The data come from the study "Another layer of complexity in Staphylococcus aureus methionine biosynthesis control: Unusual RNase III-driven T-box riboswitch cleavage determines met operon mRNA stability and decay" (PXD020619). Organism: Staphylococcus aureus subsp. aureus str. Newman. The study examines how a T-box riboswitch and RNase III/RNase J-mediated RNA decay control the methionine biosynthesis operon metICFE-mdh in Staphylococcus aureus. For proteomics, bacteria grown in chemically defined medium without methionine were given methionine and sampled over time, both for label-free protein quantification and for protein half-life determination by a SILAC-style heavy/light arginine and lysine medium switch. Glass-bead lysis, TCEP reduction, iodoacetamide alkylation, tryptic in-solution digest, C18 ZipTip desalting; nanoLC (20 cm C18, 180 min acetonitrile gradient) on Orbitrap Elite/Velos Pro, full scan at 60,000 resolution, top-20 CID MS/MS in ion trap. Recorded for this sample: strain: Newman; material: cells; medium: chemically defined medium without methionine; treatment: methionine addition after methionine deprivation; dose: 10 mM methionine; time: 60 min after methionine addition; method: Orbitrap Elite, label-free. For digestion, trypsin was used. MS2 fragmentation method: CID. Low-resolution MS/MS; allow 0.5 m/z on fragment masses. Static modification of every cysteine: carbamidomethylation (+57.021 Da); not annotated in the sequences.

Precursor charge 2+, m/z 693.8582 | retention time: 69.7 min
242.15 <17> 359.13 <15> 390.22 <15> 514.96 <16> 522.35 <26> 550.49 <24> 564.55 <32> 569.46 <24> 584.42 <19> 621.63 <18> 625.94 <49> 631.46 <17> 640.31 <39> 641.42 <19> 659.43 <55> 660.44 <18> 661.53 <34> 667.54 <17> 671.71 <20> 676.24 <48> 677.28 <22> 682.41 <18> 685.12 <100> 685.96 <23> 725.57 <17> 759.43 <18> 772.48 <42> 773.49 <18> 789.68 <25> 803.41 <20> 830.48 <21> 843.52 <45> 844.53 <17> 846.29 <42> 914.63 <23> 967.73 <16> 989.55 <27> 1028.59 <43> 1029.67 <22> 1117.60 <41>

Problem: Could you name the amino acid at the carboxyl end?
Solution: R, that is, arginine.

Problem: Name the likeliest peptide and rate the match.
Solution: GSDVNAALHYLAR
Confidence in the match: 0.99

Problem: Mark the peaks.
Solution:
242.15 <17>[b3-H2O] 359.13 <15>[b4] 390.22 <15>[unassigned] 514.96 <16>[y9^2+ or b10^2+] 522.35 <26>[y4] 550.49 <24>[unassigned] 564.55 <32>[y10^2+] 569.46 <24>[unassigned] 584.42 <19>[unassigned] 621.63 <18>[unassigned] 625.94 <49>[unassigned] 631.46 <17>[unassigned] 640.31 <39>[unassigned] 641.42 <19>[unassigned] 659.43 <55>[y5] 660.44 <18>[y5 M+1] 661.53 <34>[unassigned] 667.54 <17>[unassigned] 671.71 <20>[unassigned] 676.24 <48>[unassigned] 677.28 <22>[unassigned] 682.41 <18>[unassigned] 685.12 <100>[precursor-H2O^2+] 685.96 <23>[unassigned] 725.57 <17>[unassigned] 759.43 <18>[unassigned] 772.48 <42>[y6] 773.49 <18>[y6 M+1] 789.68 <25>[unassigned] 803.41 <20>[unassigned] 830.48 <21>[unassigned] 843.52 <45>[y7] 844.53 <17>[y7 M+1] 846.29 <42>[unassigned] 914.63 <23>[y8] 967.73 <16>[unassigned] 989.55 <27>[unassigned] 1028.59 <43>[y9] 1029.67 <22>[y9 M+1] 1117.60 <41>[unassigned]

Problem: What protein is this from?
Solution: Replication-associated recombination protein A (NWMN_1529, A0A0H3KD45), residues 254 to 266.

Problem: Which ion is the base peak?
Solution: The peak at m/z 685.12 is assigned to precursor-H2O^2+, which represents the whole peptide after loss of water.

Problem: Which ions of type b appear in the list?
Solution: b4.